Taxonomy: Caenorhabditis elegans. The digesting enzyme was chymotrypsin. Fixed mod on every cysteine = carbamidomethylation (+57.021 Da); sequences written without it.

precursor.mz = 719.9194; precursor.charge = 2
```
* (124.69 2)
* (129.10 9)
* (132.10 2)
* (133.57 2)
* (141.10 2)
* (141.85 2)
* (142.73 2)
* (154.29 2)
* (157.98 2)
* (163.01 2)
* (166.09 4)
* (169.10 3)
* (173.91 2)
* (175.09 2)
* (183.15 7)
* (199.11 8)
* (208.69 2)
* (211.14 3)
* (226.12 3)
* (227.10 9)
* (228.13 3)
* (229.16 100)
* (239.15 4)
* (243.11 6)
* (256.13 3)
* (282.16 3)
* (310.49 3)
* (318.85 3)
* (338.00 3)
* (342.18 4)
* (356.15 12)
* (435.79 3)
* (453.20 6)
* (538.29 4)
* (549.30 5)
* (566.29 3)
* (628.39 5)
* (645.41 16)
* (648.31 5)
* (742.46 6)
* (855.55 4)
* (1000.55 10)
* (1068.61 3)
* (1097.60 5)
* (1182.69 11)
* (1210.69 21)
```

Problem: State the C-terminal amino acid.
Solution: L/I, leucine or isoleucine.

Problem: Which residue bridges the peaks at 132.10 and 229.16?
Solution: The distance between the peaks is 97.06, which fits the residue mass of proline (P), 97.05.

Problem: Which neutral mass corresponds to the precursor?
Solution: 1437.824 Da, from (m/z − 1.00728) × 2.

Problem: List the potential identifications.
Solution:
1. KQKFLPEEPLPL: 99%

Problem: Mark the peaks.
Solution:
- 132.10: y1
- 229.16: y2
- 645.41: b5
- 742.46: b6
- 1000.55: b8
- 1097.60: b9
- 549.30: b9 2+
- 1210.69: b10
- 211.14: y2-H2O
- 239.15: b2-H2O
- 628.39: b5-NH3
- 1182.69: a10
- 199.11: int PE-CO
- 227.10: int PE
- 356.15: int PEE
- 453.20: int PEEP
- 566.29: int PEEPL

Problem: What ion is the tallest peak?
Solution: m/z 229.16 is due to y2, that is, the last 2 residues (PL), charge 1+.

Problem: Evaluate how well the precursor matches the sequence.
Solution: The calculated m/z is 719.9189, so the error is +0.8 ppm.